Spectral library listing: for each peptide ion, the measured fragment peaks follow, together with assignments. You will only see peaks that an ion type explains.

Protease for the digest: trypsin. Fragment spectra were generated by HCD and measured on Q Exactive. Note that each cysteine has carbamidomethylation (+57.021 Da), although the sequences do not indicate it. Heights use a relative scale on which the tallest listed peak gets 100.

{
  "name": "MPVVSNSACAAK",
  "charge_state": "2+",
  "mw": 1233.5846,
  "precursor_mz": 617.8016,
  "mz_array": [907.432, 808.362, 721.332, 607.289, 449.218, 328.170, 296.197, 271.177, 229.101, 218.151, 201.124, 201.106, 147.113, 130.086, 129.103, 104.053],
  "intensity_array": [49, 51, 15, 12, 28, 54, 19, 21, 20, 22, 51, 30, 98, 36, 100, 58],
  "assignment": ["y9", "y8", "y7", "y6", "y4", "b3", "int. PVV", "y3-H2O", "b2", "y2", "y2-NH3", "a2", "y1", "y1-NH3", "y1-H2O", "imm. M"]
}
Confidence: secure